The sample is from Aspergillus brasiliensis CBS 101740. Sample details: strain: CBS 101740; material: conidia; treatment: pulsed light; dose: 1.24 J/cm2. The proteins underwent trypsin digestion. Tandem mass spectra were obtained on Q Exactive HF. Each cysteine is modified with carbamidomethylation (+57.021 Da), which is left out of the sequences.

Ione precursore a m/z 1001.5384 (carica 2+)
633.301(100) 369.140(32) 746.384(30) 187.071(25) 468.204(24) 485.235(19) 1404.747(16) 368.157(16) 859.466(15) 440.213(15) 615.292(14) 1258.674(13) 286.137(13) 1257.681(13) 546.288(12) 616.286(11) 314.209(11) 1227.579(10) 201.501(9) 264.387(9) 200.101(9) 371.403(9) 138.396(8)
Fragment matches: 187.071 = int GE; 200.101 = b2; 286.137 = int GEV; 368.157 = b4-18; 369.140 = b4-17; 468.204 = b5-17; 485.235 = b5; 615.292 = y6-18; 633.301 = y6; 746.384 = y7; 859.466 = y8; 1257.681 = y12; 1258.674 = y12+i; 1404.747 = y13
Possible peptides:
1. QAGEVIFADVLLLPNGMSK, probability 0.90
Precursor mass error: +0.9 ppm | Cleavages seen: 7 of 18 | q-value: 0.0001 | From protein: RRM domain-containing protein (ASPBRDRAFT_121603, A0A1L9UNF0) | Protein positions: 129-147 | Species: Aspergillus brasiliensis | Observed mass: 2001.062 Da